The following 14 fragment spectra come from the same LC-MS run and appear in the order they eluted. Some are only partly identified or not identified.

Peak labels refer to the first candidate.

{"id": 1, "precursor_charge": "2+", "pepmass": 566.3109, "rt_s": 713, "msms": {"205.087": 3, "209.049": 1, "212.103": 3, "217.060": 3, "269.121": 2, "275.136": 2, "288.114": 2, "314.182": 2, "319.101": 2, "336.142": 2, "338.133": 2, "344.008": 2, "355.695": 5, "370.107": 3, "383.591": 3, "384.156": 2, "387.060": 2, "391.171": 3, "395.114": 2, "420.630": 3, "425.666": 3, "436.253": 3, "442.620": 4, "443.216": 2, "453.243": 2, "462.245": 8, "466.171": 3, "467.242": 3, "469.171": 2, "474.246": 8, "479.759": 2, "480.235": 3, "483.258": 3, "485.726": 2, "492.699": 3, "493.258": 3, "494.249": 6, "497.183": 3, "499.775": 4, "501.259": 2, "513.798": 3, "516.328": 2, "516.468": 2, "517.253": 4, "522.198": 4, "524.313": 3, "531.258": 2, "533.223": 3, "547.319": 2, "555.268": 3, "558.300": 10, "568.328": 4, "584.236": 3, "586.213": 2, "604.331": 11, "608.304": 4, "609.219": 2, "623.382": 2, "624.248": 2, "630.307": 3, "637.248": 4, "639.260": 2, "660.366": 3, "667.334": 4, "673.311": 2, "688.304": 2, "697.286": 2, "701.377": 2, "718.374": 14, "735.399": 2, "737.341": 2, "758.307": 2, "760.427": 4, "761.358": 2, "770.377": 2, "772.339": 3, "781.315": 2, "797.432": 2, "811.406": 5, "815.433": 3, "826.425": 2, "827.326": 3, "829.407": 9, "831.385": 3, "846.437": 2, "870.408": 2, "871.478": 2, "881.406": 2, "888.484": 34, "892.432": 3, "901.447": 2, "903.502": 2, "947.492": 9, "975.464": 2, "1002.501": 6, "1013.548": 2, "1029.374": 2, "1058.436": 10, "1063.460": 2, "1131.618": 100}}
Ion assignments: y4 at 524.313, y5 at 623.382, y6 at 760.427, y7 at 888.484, b5 at 608.304, b8^2 at 493.258, y7-NH3 at 871.478
Ranked matches:
  DKQHVTYLK [0.90]
Residues whose order the peaks leave open: D1-K2, T6-L8

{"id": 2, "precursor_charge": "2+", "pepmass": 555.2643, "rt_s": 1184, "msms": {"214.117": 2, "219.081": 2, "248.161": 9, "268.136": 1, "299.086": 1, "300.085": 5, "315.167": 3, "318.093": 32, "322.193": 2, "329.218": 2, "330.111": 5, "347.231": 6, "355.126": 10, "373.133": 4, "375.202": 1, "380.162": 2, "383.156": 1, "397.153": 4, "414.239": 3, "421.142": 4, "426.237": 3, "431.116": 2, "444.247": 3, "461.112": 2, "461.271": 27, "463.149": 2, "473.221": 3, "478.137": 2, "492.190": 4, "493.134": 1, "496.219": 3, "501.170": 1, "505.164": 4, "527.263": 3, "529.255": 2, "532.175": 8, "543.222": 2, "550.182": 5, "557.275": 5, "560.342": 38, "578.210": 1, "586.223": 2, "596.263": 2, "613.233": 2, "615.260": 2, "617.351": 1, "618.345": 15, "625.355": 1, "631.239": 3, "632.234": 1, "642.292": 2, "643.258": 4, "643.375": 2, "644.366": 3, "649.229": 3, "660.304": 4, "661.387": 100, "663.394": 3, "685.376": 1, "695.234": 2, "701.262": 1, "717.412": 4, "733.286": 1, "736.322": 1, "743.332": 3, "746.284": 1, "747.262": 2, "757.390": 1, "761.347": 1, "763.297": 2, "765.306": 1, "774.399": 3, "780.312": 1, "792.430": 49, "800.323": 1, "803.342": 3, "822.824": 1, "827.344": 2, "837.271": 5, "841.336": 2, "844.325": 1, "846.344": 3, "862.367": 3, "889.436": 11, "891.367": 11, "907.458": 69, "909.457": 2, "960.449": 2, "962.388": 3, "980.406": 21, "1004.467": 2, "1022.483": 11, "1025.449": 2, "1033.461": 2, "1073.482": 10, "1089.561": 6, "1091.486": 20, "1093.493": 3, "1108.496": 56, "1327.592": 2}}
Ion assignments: y2 at 248.161, y3 at 347.231, y4 at 461.271, y5 at 560.342, y6 at 661.387, y7 at 792.430, y8 at 907.458, y9 at 1022.483, b3 at 318.093, b5 at 550.182, b7 at 763.297, b8 at 862.367, y3-H2O at 329.218, y4-NH3 at 444.247, y6-H2O at 643.375, y6-NH3 at 644.366, y6-H2O^2 at 322.193, y8-H2O at 889.436, y9-H2O at 1004.467, b3-H2O at 300.085, b5-H2O at 532.175, b6-H2O at 631.239, internal VN at 214.117, internal TVN at 315.167, internal TVNV at 414.239, internal DDMT at 463.149
Ranked matches:
  SDDMTVNVTK [0.99]
Source protein: Large ribosomal subunit assembly factor BipA (bipA, A0A1M5JGF5); Protein positions: 526-535; Residues whose order the peaks leave open: T9-K10

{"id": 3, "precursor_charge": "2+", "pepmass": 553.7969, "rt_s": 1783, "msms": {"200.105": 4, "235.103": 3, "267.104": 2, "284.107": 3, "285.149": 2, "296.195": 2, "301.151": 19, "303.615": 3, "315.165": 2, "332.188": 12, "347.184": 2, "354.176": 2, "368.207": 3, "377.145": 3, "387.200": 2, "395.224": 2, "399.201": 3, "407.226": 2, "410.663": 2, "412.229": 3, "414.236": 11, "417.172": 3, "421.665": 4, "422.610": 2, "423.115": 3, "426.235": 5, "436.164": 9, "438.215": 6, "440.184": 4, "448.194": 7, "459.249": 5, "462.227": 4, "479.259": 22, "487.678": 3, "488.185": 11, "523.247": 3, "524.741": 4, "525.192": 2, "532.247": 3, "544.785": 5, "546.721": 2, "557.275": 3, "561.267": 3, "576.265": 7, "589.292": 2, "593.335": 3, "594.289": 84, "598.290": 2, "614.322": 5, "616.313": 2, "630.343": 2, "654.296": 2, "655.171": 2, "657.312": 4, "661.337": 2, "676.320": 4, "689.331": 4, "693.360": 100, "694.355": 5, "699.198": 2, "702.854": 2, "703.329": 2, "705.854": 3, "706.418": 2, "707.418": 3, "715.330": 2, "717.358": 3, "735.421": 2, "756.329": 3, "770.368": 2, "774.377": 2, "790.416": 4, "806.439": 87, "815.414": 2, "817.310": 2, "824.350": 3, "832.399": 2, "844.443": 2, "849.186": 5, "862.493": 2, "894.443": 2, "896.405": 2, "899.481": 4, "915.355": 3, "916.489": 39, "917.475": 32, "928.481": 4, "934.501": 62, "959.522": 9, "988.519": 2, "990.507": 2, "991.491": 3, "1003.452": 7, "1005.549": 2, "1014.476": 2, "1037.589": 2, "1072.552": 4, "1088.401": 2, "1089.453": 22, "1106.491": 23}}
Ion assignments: y3 at 332.188, y4 at 479.259, y5 at 594.289, y6 at 693.360, y6^2 at 347.184, y7 at 806.439, y8 at 934.501, y9 at 1005.549, b3 at 301.151, b4 at 414.236, y3-NH3 at 315.165, y4-NH3 at 462.227, y6-NH3 at 676.320, y8-H2O at 916.489, y8-NH3 at 917.475, y8-NH3^2 at 459.249, y9-NH3 at 988.519, precursor-H2O^2 at 544.785, internal AQ at 200.105, internal DFN at 377.145
Ranked matches:
  TAQLVDFNAK [0.99]
Source protein: Septal ring factor EnvC, activator of murein hydrolases AmiA and AmiB (SAMN05444388_101879, A0A1M5HIX9); Protein positions: 162-171; Residues whose order the peaks leave open: N8-K10

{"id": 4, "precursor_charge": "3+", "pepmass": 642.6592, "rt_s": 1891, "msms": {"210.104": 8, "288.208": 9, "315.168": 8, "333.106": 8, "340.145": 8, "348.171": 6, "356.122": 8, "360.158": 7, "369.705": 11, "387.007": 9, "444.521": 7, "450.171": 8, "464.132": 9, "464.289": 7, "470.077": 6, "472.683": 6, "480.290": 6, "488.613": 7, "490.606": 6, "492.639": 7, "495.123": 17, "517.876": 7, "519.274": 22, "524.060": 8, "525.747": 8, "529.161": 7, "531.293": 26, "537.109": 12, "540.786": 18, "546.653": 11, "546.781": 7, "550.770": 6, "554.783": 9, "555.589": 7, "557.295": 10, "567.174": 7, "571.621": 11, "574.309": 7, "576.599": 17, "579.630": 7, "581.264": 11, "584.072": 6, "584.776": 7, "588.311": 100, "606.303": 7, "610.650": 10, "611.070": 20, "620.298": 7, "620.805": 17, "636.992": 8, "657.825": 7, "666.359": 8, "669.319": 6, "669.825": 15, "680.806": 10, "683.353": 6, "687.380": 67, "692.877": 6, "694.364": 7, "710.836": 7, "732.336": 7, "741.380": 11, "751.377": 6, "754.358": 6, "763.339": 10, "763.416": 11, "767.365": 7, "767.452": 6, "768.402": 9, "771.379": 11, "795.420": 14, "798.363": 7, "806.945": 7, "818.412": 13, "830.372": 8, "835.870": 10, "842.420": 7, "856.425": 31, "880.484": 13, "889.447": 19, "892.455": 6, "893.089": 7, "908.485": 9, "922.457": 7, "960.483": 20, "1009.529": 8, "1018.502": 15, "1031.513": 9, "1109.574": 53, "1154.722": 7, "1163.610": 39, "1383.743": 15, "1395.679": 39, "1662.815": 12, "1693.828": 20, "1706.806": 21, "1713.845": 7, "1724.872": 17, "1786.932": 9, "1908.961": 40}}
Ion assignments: y2 at 288.208, y4 at 531.293, y5 at 588.311, y6 at 687.380, y7 at 818.412, y8 at 889.447, y9 at 1018.502, y15^2 at 856.425, b6 at 666.359, b8 at 908.485, b9^2 at 519.274, b10^2 at 554.783, b11^2 at 620.298, b13 at 1395.679, y10-H2O^2 at 557.295, y15-H2O at 1693.828, a8 at 880.484, precursor-NH3^3 at 636.992, internal GEK at 315.168
Ranked matches:
  TLGEKHEIEAMVGNELR [0.99]
Source protein: TonB-linked outer membrane protein, SusC/RagA family (SAMN05444388_102201, A0A1M5IPM4); Protein positions: 581-597; Residues whose order the peaks leave open: T1-L2, G3-H6, E7-I8, N14-E15, L16-R17

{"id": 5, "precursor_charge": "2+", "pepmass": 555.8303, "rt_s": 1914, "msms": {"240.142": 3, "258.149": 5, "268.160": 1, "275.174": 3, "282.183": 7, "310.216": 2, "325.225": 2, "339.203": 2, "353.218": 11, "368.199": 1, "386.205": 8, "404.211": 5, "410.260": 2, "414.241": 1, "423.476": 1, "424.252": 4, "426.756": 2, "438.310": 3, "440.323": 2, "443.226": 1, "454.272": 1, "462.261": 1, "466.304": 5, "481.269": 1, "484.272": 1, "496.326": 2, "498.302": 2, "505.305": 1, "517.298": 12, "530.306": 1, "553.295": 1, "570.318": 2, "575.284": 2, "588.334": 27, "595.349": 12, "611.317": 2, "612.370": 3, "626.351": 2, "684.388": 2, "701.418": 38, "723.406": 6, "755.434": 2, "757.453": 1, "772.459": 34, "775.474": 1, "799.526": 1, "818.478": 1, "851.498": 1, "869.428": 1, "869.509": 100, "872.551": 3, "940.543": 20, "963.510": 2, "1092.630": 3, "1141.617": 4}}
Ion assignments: y2 at 275.174, y3 at 404.211, y4 at 517.298, y5 at 588.334, y6 at 701.418, y7 at 772.459, y8 at 869.509, y9 at 940.543, b4 at 339.203, y2-NH3 at 258.149, y3-H2O at 386.205, y5-H2O at 570.318, y6-NH3 at 684.388, y7-NH3 at 755.434, y8-H2O at 851.498, y9-NH3^2 at 462.261, b9-H2O at 818.478, internal IAP at 282.183, internal IAPA at 353.218, internal PAIAI at 466.304, internal PAIAIE at 595.349
Ranked matches:
  GIAPAIAIEQK [0.99]
Residues whose order the peaks leave open: G1-I2, Q10-K11

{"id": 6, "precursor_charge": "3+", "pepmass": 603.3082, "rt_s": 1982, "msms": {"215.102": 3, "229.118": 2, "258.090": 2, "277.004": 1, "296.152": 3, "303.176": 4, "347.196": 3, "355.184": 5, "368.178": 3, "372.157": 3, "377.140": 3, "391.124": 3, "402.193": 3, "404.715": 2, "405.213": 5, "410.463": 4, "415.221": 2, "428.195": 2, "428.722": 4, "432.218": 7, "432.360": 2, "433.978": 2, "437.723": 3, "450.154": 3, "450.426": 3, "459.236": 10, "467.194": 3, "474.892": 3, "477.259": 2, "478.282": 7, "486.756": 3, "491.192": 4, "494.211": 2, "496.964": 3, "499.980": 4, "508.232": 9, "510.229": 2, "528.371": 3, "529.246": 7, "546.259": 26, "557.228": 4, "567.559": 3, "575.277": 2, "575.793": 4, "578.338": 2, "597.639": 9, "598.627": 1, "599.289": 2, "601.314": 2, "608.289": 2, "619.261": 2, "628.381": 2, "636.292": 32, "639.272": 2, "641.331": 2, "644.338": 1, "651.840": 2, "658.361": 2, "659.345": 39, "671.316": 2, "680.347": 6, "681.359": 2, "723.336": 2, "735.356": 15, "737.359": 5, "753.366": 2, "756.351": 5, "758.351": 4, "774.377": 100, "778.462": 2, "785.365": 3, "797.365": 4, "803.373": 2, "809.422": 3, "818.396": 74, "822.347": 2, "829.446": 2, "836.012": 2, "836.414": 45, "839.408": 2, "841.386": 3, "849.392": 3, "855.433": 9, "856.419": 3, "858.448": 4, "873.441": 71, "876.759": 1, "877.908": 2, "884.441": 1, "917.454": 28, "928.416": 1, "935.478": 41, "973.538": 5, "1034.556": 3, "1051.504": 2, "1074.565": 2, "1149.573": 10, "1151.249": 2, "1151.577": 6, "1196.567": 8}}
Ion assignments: y2 at 303.176, y3 at 432.218, y4 at 546.259, y5 at 659.345, y6 at 774.377, y7 at 873.441, y8^2 at 486.756, b2 at 258.090, b4 at 508.232, b5 at 636.292, b6 at 735.356, b6^2 at 368.178, b7 at 836.414, b8 at 935.478, b9 at 1034.556, b10 at 1149.573, b13^2 at 753.366, y4-NH3 at 529.246, y5-H2O at 641.331, y6-H2O at 756.351, y7-H2O at 855.433, y7-NH3 at 856.419, b3-H2O at 377.140, b5-NH3 at 619.261, b7-H2O at 818.396, b8-H2O at 917.454, b8-H2O^2 at 459.236, b12-NH3^2 at 680.347, precursor-NH3^3 at 597.639, internal VD at 215.102, internal DL at 229.118
Ranked matches:
  C(+57.02)PHIQVTVVDLNEQR [0.99]
Residues whose order the peaks leave open: C1-P2, H3-I4, Q14-R15

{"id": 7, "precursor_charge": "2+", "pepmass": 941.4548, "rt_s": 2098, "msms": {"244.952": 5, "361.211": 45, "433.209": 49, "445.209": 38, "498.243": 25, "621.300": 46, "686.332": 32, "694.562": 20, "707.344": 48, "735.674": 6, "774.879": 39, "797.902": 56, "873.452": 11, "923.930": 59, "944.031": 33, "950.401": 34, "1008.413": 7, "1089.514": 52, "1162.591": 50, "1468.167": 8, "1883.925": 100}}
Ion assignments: y3 at 361.211, y7 at 873.452, y9 at 1089.514, y14^2 at 774.879, b6 at 621.300
Ranked matches:
  EGFTVSTATDVEFHDVK [0.90]
Source protein: Polygalacturonase-like protein Glycoside hydrolase family 28 (Fjoh_4088, A5FCH6); Protein positions: 412-428; Residues whose order the peaks leave open: E1-F3, T4-S6, T7-A8, T9-D10, V11-H14, D15-K17

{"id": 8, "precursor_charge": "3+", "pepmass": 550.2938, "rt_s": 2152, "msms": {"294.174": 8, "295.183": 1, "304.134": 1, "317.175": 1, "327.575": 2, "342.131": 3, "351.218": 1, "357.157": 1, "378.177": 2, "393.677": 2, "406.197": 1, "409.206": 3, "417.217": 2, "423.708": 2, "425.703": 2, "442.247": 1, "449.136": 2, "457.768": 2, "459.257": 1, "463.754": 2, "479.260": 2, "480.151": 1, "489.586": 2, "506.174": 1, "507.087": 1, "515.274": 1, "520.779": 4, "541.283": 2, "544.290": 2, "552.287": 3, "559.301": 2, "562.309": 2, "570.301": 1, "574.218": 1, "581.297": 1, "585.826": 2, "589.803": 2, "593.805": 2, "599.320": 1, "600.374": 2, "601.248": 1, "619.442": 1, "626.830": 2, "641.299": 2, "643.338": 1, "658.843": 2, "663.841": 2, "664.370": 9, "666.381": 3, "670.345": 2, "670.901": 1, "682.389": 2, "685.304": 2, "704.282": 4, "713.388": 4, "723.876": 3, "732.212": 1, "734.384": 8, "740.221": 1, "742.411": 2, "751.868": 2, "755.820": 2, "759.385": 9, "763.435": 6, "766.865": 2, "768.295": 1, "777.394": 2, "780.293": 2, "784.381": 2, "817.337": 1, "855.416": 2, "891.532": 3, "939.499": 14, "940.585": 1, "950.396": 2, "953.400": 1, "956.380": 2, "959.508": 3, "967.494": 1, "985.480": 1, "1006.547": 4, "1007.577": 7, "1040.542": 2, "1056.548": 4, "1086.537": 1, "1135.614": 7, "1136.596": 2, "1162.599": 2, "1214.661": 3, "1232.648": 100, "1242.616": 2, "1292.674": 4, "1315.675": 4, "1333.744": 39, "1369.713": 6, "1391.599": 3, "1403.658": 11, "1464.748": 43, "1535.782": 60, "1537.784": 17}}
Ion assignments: y3 at 409.206, y6 at 664.370, y7 at 763.435, y8 at 891.532, y9 at 1006.547, y10 at 1135.614, y11 at 1232.648, y13 at 1464.748, y14 at 1535.782, b4 at 417.217, b14^2 at 751.868, y10-H2O^2 at 559.301, y11-H2O at 1214.661, y12-H2O at 1315.675, y12-NH3^2 at 658.843, y13-H2O^2 at 723.876, y14-H2O^2 at 759.385, b9-H2O at 967.494, b10-NH3^2 at 541.283, precursor-H2O^3 at 544.290, internal AMT at 304.134, internal PED at 342.131
Ranked matches:
  IAMTPEDKVLAADFK [0.99]
Source protein: Septal ring factor EnvC, activator of murein hydrolases AmiA and AmiB (SAMN05444388_101879, A0A1M5HIX9); Protein positions: 270-284; Residues whose order the peaks leave open: M3-T4, L10-A12, D13-F14

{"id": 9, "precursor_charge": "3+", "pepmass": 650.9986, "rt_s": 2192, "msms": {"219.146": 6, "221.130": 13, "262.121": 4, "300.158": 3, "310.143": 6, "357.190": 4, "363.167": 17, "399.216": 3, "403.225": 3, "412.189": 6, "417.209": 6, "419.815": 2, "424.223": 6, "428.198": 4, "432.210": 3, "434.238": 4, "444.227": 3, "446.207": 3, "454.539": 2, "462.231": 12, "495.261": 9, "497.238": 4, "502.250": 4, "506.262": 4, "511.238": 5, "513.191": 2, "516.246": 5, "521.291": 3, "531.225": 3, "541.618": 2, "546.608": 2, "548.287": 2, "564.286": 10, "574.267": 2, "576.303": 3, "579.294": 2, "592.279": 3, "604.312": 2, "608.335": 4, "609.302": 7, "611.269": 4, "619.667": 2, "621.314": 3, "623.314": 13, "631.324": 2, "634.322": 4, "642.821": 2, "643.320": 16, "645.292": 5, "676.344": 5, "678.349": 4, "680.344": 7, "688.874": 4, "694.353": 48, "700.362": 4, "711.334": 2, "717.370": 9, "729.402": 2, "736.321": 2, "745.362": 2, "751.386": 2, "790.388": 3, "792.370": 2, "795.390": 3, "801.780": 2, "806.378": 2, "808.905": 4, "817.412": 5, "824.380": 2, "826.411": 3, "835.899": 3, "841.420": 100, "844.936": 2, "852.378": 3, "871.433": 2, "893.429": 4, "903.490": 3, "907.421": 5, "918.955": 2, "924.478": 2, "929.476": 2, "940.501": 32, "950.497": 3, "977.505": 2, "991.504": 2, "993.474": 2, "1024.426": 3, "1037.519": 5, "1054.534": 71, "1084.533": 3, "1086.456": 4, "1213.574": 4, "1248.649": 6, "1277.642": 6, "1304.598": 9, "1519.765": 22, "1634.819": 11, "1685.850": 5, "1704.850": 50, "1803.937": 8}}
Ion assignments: y6 at 736.321, y8 at 977.505, y14 at 1519.765, y15^2 at 817.412, y16 at 1704.850, y17 at 1803.937, b12^2 at 608.335, y14-H2O^2 at 751.386, y15-NH3^2 at 808.905, a2 at 219.146
Ranked matches:
  FVANSGVAEVKLEMDDVK [0.90]
Residues whose order the peaks leave open: S5-V10, K11-L12, E13-K18
Likely co-fragmented peptide: TFNVFAQANYK/2 at m/z 651.83, with b3 at 363.167, y3 at 424.223, y4 at 495.261, b5 at 609.302, y5 at 623.314, b6 at 680.344, y6 at 694.353, y7 at 841.420, y9 at 1054.534

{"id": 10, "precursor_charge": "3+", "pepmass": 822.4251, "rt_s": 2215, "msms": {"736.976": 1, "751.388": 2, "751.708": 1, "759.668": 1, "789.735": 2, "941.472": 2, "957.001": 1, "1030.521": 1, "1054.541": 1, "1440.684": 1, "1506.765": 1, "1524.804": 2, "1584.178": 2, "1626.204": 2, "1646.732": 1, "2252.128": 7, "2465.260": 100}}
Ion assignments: y8 at 941.472, y9 at 1054.541, y20 at 2252.128, y20^3 at 751.388, b14 at 1524.804, y13-H2O at 1440.684, b14-H2O at 1506.765, precursor at 2465.260
Ranked matches:
  VNPDKDLKPESSTLEFGTVFNK [0.60]

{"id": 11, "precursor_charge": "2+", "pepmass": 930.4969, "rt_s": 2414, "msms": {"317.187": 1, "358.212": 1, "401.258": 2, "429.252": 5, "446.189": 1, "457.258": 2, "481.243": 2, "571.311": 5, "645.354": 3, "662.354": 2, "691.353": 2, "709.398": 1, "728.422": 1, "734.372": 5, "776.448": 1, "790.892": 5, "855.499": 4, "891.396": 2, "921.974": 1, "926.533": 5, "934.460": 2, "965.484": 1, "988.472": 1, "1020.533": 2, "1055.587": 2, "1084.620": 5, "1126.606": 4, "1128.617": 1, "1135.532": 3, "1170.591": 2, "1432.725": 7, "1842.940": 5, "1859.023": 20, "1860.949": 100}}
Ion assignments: y6 at 645.354, y8 at 855.499, y9 at 926.533, y10 at 1055.587, y11 at 1126.606, b4 at 457.258, b5 at 571.311, b6 at 734.372, b8 at 934.460, b9-NH3 at 988.472, precursor-NH3^2 at 921.974
Ranked matches:
  ITLENYAEAPIQVEAAK [0.90]
Source protein: Outer membrane protein-like protein (Fjoh_4284, A5FBY3); Protein positions: 402-418; Residues whose order the peaks leave open: I1-E4, P10-I11, Q12-K17

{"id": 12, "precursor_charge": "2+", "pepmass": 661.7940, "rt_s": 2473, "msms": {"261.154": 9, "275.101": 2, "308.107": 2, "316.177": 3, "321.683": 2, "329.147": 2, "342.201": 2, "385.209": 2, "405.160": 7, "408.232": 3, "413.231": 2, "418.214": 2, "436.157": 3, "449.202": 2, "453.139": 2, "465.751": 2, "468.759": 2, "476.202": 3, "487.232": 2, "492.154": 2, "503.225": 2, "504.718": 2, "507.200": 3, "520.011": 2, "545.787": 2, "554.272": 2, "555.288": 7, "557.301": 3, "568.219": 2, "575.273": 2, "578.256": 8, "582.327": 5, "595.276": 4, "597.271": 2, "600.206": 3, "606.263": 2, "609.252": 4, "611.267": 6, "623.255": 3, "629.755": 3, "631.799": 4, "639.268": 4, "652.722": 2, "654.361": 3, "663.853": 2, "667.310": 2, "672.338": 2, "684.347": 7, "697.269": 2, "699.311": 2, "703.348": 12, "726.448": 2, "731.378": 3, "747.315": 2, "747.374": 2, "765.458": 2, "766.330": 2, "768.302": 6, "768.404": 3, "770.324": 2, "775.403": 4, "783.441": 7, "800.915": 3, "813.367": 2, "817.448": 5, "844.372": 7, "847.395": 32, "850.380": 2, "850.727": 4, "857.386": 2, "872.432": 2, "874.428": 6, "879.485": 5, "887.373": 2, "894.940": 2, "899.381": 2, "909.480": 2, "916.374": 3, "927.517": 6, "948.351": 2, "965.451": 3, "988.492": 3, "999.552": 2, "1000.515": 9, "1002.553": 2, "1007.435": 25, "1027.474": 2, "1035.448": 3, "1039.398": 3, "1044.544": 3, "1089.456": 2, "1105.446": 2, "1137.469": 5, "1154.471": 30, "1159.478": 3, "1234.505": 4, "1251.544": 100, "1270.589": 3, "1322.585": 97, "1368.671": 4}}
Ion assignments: y2 at 261.154, y3 at 408.232, y4 at 555.288, y5 at 684.347, y6 at 847.395, y7 at 1007.435, y9 at 1251.544, b4 at 476.202, b5 at 639.268, b6 at 768.302, y5-NH3 at 667.310, y8-NH3 at 1137.469, y9-NH3 at 1234.505, b9-NH3 at 1159.478, a5 at 611.267, precursor at 1322.585, internal PFC(+57.02) at 405.160, internal PFC(+57.02)YE at 697.269
Ranked matches:
  APFC(+57.02)YEFFNK [0.99]
Source protein: DUF6985 domain-containing protein (BKM63_20095, A0A1J7CFD2); Protein positions: 128-137; Residues whose order the peaks leave open: P2-F3, N9-K10

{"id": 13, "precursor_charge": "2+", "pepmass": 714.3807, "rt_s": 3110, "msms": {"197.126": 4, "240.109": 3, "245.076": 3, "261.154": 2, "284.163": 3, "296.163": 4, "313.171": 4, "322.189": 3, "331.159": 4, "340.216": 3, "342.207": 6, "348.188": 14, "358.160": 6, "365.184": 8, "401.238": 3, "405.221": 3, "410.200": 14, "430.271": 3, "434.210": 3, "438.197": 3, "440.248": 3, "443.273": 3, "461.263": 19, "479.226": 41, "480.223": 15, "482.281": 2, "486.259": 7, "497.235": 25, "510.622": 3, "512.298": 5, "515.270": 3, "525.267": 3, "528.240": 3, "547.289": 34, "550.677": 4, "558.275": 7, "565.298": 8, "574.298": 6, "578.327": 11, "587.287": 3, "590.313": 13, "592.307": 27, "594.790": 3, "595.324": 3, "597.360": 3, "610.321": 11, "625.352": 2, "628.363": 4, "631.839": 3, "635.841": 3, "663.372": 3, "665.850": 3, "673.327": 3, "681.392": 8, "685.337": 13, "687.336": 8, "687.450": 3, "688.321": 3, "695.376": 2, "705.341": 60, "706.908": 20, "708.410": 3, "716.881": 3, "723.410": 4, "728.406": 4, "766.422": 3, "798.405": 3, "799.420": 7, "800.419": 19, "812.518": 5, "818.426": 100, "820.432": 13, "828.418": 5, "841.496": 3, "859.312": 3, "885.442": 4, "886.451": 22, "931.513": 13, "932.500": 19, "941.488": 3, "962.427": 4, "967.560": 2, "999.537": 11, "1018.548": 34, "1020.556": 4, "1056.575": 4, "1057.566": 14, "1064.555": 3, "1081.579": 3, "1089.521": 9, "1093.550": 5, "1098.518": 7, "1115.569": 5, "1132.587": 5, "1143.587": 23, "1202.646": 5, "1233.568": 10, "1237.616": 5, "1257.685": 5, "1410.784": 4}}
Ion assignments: y3 at 348.188, y4 at 461.263, y5 at 590.313, y6 at 705.341, y7 at 818.426, y8 at 931.513, y9 at 1018.548, y10 at 1132.587, b3 at 296.163, b4 at 410.200, b5 at 497.235, b6 at 610.321, b7 at 723.410, y3-NH3 at 331.159, y6-H2O at 687.336, y6-NH3 at 688.321, y7-H2O at 800.419, y10-NH3 at 1115.569, y10-NH3^2 at 558.275, b5-H2O at 479.226, b6-H2O at 592.307, b8-H2O at 820.432, a2 at 197.126, internal DE at 245.076, internal LDE at 358.160
Ranked matches:
  (-17.03)-QLANSILDEINSK [0.90]
Source protein: Glucose-6-phosphate isomerase (pgi, A0A1M5S0I3); Protein positions: 515-527; Residues whose order the peaks leave open: Q1-A3, N11-K13

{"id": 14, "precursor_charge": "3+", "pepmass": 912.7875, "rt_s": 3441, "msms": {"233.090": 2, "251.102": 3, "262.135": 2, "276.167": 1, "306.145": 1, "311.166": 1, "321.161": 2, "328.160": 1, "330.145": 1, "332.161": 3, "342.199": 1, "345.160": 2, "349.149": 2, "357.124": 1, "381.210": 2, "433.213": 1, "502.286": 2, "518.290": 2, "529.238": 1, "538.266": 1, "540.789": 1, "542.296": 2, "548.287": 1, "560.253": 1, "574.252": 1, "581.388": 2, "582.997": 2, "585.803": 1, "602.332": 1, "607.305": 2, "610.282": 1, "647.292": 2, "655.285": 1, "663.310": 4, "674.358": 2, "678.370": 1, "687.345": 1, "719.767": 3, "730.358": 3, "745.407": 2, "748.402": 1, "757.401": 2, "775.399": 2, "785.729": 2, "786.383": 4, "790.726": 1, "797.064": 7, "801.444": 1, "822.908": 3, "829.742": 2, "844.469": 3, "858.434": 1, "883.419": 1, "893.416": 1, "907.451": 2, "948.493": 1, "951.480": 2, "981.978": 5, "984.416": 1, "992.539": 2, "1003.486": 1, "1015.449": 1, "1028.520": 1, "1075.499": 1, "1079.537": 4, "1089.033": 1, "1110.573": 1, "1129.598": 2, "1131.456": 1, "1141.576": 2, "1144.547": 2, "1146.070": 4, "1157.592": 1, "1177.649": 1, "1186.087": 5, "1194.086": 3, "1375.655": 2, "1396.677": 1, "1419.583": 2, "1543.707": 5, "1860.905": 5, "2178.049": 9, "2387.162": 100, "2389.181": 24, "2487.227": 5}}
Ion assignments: y2 at 262.135, y4 at 518.290, y8 at 951.480, y10 at 1079.537, y12^2 at 663.310, y13 at 1396.677, y14 at 1543.707, y17 at 1860.905, y20^2 at 1089.033, y22 at 2387.162, y22^2 at 1194.086, b2 at 251.102, b7 at 775.399, b2-H2O at 233.090, b3-H2O at 332.161, b5-H2O at 542.296, b7-H2O at 757.401, b8-H2O at 858.434
Ranked matches:
  YSVPLSQTFAVFADMGAGFQTQKDK [0.99]
Source protein: Outer membrane protein beta-barrel domain-containing protein (SAMN05444388_101417, O30488); Protein positions: 96-120; Residues whose order the peaks leave open: Y1-S2, P4-L5, S6-Q7, F9-V11, D14-M15, G16-A17, G18-T21, Q22-K23, D24-K25

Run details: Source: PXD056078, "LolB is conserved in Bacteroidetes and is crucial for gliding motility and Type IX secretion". Taxon: Flavobacterium johnsoniae. Cleaved with trypsin. Instrument for these spectra: timsTOF Pro.